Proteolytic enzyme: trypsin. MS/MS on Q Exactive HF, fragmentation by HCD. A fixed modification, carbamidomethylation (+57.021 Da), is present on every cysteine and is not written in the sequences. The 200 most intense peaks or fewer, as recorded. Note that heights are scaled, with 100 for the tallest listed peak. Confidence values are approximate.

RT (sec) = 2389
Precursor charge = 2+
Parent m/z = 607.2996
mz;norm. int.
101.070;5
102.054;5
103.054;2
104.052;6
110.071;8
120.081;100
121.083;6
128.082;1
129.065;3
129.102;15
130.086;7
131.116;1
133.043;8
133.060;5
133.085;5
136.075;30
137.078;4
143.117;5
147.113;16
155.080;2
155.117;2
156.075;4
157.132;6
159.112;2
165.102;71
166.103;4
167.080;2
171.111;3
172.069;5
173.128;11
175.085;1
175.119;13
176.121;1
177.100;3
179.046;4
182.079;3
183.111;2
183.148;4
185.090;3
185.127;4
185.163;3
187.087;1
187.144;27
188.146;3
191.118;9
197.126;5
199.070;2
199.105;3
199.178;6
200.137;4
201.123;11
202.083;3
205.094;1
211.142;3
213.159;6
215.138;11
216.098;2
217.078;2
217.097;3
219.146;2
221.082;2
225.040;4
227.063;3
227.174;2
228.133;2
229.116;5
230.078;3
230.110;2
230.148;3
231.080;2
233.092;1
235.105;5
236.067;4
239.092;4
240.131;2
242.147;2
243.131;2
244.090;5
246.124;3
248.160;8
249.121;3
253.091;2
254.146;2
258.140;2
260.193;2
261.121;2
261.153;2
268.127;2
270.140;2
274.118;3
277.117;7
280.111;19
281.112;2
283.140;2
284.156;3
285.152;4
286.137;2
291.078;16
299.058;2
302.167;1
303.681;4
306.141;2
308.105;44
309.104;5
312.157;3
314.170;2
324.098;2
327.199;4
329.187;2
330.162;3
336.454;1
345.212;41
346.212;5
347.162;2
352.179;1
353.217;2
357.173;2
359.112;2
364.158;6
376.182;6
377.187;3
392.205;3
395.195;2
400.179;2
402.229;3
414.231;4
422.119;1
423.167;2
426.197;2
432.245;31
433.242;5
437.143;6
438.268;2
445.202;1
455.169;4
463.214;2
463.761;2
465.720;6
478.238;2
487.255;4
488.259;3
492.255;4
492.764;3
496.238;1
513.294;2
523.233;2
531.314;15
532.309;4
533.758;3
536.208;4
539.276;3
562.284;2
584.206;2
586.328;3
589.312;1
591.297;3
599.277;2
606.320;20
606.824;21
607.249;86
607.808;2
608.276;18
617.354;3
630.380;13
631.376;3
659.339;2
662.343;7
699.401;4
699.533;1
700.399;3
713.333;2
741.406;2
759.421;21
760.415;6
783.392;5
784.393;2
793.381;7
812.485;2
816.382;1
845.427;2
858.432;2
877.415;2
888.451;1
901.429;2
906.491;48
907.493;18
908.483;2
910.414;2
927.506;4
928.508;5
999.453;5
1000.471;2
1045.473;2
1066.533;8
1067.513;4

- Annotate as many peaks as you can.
  y1 at 147.11, y2 at 248.16, y3 at 345.21, y4 at 432.25, y5 at 531.31, y6 at 630.38, y7 at 759.42, y8 at 906.49, y9(2+) at 533.76, b2 at 308.11, b3 at 455.17, y1-H2O at 129.10, y1-NH3 at 130.09, y2-H2O at 230.15, y3-H2O at 327.20, y4-H2O at 414.23, y7-H2O at 741.41, a2 at 280.11, internal-SP-H2O at 167.08, internal-SP at 185.09, internal-EV-CO at 201.12, internal-EV at 229.12, internal-FE-CO at 249.12, internal-SPT-H2O at 268.13, internal-FE at 277.12, internal-SPT at 286.14, internal-FEV at 376.18, E immonium at 102.05, F immonium at 120.08, C(cam) immonium at 133.04, F immonium+i at 121.08, a2+i at 281.11, y3+i at 346.21, internal-FEV+i at 377.19, y8+i at 907.49

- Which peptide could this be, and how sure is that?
  1. FCFEVVSPTK (0.99)